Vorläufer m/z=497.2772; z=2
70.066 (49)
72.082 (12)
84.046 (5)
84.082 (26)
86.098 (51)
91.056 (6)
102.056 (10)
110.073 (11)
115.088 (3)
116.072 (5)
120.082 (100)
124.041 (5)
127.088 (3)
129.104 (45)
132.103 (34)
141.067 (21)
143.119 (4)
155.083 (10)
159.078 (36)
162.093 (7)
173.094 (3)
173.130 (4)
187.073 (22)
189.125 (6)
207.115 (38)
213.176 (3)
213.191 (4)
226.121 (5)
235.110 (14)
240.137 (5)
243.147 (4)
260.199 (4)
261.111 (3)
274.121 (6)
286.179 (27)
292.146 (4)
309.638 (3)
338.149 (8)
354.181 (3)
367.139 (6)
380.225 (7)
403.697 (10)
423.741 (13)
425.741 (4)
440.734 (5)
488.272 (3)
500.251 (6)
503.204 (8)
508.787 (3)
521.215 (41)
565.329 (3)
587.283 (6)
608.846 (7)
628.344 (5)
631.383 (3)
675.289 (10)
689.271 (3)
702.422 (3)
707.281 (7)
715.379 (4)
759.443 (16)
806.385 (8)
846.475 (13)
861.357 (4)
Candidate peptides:
1. FSGANKEKL, 99%
Elemental formula: C44H72N12O14
Calculated mass: 992.5291 Da
Explained intensity: 43%
Backbone bonds with an ion: 6 of 8
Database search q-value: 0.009
Species: Homo sapiens
Interpreted peaks: 132.103 = y1 +L; 260.199 = y2 +K; 631.383 = y5 +NKE; 702.422 = y6 +A; 759.443 = y7 +G; 380.225 = y7++; 846.475 = y8 +S; 423.741 = y8++; 235.110 = b2 +FS; 274.121 = b3-H2O; 207.115 = a2; 488.272 = precursor-H2O++; 84.046 = imm. E-H2O; 84.082 = imm. K-NH3; 86.098 = imm. L/I; 102.056 = imm. E; 120.082 = imm. F

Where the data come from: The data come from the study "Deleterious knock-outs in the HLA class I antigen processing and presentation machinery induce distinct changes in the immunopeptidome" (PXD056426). The sample derives from Homo sapiens. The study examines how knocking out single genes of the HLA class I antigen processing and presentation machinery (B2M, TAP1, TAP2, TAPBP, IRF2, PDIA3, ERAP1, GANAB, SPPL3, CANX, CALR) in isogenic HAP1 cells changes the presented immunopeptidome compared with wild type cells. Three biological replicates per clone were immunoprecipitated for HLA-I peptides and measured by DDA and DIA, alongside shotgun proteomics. Conditions of this sample: strain: HAP1; material: cultured cells; extract: HLA class I immunopeptides (W6/32 immunoprecipitation). No enzymatic digestion preceded the measurement of these peptides. The fragmentation method was HCD, and the measurements were made on Q Exactive HF.